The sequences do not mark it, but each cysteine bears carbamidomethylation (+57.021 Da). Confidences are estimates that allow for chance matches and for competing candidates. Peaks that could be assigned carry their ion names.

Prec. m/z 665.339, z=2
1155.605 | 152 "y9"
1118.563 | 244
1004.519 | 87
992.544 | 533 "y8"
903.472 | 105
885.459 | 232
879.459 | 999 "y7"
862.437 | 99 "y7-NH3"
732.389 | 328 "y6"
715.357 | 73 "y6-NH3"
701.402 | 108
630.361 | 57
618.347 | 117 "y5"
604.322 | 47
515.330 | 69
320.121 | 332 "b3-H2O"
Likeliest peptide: SSYLFNTQLEK
Confidence: 99%
Other contenders: none found
PTMs: none
Elemental formula: C60H92N14O20
Backbone bonds with an ion: 5 of 10
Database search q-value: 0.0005
Order taken from the database: T7-K11

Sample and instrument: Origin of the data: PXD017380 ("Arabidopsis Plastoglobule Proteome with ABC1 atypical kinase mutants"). The material is from Arabidopsis thaliana. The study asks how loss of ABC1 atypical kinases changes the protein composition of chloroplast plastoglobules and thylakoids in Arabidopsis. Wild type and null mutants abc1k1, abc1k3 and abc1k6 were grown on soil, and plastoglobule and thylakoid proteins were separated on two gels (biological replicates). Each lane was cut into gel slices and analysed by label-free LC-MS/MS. Experimental condition: strain: Col-0; time: 2.5 weeks growth; medium: soil, 16 hour photoperiod. For digestion, trypsin was used. Acquisition instrument: Q Exactive.